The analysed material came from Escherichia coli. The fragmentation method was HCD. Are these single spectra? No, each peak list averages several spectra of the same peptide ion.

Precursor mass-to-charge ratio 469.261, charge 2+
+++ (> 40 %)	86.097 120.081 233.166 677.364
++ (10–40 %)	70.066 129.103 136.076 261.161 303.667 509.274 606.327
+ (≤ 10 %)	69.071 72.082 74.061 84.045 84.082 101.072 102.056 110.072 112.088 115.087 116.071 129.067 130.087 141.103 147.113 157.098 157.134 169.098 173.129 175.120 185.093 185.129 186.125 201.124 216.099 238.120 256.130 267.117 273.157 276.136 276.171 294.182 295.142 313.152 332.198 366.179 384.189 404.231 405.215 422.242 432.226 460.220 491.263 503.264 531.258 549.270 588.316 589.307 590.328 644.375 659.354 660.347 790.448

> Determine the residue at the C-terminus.
Lysine, i.e. K.

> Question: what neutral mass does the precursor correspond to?
Take the m/z, subtract 1.00728, multiply what remains by 2, and you get 936.507 Da.

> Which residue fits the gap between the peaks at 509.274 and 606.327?
The residue matching the gap of 97.053 is proline (P), residue mass 97.053.

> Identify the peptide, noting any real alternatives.
1) FIAPSQFK - near certain

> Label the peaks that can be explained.
70.066 [immonium P]; 84.045 [immonium Q-NH3]; 84.082 [immonium K-NH3]; 86.097 [immonium L/I]; 101.072 [immonium Q]; 120.081 [immonium F]; 129.103 [y1-H2O]; 130.087 [y1-NH3]; 141.103 [AP-CO internal]; 147.113 [y1]; 157.098 [PS-CO internal]; 157.134 [IA-CO internal]; 169.098 [AP internal]; 185.093 [PS internal]; 185.129 [IA internal]; 216.099 [SQ internal]; 233.166 [a2]; 238.120 [APS-H2O internal]; 256.130 [APS internal]; 261.161 [b2]; 276.136 [QF internal]; 276.171 [y2-H2O]; 294.182 [y2]; 295.142 [PSQ-H2O internal]; 303.667 [y5(2+)]; 313.152 [PSQ internal]; 332.198 [b3]; 384.189 [APSQ internal]; 404.231 [y3-H2O]; 405.215 [y3-NH3]; 422.242 [y3]; 460.220 [PSQF internal]; 491.263 [y4-H2O]; 509.274 [y4]; 588.316 [y5-H2O]; 606.327 [y5]; 659.354 [y6-H2O]; 660.347 [y6-H2O M+1]; 677.364 [y6]; 790.448 [y7]

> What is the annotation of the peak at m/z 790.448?
The peak at m/z 790.448 comes from y7, that is, the last 7 residues (IAPSQFK), charge 1+.